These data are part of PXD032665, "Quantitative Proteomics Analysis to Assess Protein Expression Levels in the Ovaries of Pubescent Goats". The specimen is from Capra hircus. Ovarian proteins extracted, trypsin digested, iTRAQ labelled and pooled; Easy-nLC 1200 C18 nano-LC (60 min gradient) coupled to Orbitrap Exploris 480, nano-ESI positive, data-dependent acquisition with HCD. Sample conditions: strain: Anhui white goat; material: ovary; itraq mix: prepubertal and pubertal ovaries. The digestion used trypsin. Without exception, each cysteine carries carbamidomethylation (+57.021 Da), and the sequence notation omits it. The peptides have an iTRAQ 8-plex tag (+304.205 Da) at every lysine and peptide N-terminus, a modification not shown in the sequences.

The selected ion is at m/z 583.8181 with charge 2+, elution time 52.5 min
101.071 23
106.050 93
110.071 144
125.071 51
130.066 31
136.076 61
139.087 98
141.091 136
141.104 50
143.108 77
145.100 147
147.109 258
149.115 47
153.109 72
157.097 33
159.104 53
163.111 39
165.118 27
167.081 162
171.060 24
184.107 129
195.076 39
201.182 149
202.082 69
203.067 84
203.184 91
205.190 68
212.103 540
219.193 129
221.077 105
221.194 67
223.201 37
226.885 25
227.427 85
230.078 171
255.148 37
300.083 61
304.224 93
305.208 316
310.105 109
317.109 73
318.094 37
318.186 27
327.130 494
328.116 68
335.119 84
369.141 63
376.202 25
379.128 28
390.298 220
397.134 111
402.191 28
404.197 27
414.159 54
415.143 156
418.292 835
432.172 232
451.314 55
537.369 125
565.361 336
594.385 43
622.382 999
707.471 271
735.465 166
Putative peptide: LFGLPNDS 0.99
Theoretical neutral mass: 1165.6286 Da | Share of listed intensity explained: 62% | Protein: THO complex subunit 3 (THOC3, A0A452FJ54) | Neutral mass: 1165.622 Da | Stretches of unproven order: none
Fragment matches:
| m/z | ion |
|---|---|
| 106.050 | y(1) |
| 221.077 | y(2) |
| 335.119 | y(3) |
| 432.172 | y(4) |
| 418.292 | b(1) |
| 565.361 | b(2) |
| 622.382 | b(3) |
| 735.465 | b(4) |
| 203.067 | y(2)-18 |
| 317.109 | y(3)-18 |
| 318.094 | y(3)-17 |
| 414.159 | y(4)-18 |
| 415.143 | y(4)-17 |
| 390.298 | a(1) |
| 537.369 | a(2) |
| 594.385 | a(3) |
| 707.471 | a(4) |
| 184.107 | PN-28 internal |
| 202.082 | ND-28 internal |
| 212.103 | PN internal |
| 230.078 | ND internal |
| 327.130 | PND internal |